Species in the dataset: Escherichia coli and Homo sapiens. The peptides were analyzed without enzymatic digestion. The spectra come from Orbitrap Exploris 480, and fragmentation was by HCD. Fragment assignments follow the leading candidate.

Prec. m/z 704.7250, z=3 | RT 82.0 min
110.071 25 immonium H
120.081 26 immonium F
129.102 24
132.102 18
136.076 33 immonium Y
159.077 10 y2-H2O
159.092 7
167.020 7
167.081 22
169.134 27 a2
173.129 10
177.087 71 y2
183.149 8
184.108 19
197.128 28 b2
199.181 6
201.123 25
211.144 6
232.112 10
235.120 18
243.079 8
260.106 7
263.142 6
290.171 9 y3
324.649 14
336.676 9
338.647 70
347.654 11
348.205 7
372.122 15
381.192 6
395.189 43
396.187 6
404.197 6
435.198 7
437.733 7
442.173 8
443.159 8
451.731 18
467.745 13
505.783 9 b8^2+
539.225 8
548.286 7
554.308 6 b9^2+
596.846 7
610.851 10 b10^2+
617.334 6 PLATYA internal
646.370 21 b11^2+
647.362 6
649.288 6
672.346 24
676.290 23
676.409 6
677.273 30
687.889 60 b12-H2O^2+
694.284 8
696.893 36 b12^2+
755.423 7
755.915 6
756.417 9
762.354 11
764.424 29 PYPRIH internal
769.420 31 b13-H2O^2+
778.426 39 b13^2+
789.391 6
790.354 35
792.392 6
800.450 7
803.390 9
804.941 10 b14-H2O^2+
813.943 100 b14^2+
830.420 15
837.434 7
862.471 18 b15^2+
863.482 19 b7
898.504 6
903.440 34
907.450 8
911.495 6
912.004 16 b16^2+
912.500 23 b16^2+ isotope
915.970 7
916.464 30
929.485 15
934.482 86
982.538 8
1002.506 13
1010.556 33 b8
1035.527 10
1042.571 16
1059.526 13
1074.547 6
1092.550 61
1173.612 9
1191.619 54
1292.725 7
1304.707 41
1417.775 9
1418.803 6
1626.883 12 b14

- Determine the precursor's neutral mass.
  M = (m/z − 1.00728) × 3 = 2111.153 Da.

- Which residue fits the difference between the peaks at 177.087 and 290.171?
  That is a gap of 113.084, so it matches leucine or isoleucine (L/I) (residue mass 113.084).

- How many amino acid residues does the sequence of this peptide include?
  Residues: 19.

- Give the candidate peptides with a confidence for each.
  1) VPYPRIHFPLATYAPVISA (near certain, 99%)
Probable co-eluting peptide: QMEAPHIIVGTPGRVFDML, 3+, precursor 704.36. Ions: 132.10: y1, 260.11: b2, 263.14: y2, 837.43: y7, 934.48: y8, 1035.53: y9, 1092.55: y10, 1191.62: y11, 1304.71: y12